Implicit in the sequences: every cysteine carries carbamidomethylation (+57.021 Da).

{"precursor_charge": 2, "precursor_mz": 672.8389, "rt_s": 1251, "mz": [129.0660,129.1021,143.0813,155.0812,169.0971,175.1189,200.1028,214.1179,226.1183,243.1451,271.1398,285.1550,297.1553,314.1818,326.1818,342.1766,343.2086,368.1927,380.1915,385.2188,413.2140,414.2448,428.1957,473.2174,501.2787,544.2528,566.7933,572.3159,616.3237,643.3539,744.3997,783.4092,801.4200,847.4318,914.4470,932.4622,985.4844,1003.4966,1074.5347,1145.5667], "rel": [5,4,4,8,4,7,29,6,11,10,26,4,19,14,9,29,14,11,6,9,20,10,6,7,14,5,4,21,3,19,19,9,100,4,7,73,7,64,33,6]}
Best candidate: GAAAAAMGTAASAPAR
Match probability: 99%
Mods: none
Elemental formula: C54H93N19O19S
Mass error: +1.2 ppm
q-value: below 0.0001
Fragment matches:
175.1189: y1
343.2086: y3
414.2448: y4
501.2787: y5
572.3159: y6
643.3539: y7
744.3997: y8
801.4200: y9
932.4622: y10
1003.4966: y11
1074.5347: y12
1145.5667: y13
129.0660: b2
200.1028: b3
271.1398: b4
342.1766: b5
413.2140: b6
544.2528: b7
326.1818: y3-NH3
783.4092: y9-H2O
914.4470: y10-H2O
985.4844: y11-H2O
243.1451: a4
314.1818: a5
385.2188: a6
143.0813: internal AA
169.0971: internal AP
214.1179: internal AAA
285.1550: internal AAAA

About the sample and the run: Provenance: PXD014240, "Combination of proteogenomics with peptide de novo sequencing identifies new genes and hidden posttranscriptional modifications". This sample is of Sordaria macrospora origin. Sample conditions: strain: R19027 (wild type); genotype: wild type; genome: PRJNA391581; material: mycelium; time: 7 days; medium: BMM liquid medium; method: trypsin digestion, pH 8. Proteolysis was carried out with trypsin.